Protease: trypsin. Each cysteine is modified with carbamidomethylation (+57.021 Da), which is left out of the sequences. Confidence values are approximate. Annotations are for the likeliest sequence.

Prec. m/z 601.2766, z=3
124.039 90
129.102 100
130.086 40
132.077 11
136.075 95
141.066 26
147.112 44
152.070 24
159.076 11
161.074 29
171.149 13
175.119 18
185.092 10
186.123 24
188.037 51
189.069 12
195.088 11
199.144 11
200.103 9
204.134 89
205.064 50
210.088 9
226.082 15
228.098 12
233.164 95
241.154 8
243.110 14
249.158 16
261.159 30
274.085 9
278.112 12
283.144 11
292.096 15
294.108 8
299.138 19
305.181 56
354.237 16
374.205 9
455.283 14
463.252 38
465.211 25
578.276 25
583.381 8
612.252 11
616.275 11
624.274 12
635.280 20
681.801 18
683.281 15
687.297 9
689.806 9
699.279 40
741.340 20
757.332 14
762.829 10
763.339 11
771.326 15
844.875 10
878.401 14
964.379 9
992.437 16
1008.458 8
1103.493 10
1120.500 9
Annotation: none made
Call: no confident match
Observed mass: 1800.808 Da